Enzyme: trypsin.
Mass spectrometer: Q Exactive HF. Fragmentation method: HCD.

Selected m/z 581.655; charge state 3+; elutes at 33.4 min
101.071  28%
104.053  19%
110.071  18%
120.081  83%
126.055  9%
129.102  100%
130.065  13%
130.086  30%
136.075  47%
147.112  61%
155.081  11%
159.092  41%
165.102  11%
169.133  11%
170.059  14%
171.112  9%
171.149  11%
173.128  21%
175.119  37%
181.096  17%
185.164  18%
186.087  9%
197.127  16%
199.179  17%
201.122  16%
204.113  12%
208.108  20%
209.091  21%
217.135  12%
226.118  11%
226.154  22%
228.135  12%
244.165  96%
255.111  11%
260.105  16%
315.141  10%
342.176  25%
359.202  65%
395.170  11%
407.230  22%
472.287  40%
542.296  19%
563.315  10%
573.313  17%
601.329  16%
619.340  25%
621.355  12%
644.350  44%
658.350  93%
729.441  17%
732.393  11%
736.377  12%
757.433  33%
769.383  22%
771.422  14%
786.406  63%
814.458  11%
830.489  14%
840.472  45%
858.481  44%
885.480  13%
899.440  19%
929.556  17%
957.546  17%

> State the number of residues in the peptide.
The peptide is 16 residues long.

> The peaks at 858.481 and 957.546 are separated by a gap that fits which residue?
Gap 99.065: valine (V), residue mass 99.068.

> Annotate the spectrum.
175.12	y1 +R
359.20	y3 +PS
472.29	y4 +I
601.33	y5 +E
658.35	y6 +G
786.41	y7 +Q
885.48	y8 +V
573.31	b5
644.35	b6 +A
757.43	b7 +L
858.48	b8 +T
957.55	b9 +V
342.18	y3-NH3
228.14	y4-NH3(2+)
769.38	y7-NH3
840.47	b8-H2O
729.44	a7
830.49	a8
929.56	a9
101.07	immonium Q
136.08	immonium Y

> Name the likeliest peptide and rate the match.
{"RPGVYALTVQGEIPSR": 0.99}

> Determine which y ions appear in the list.
y1, y3, y4, y5, y6, y7 and y8.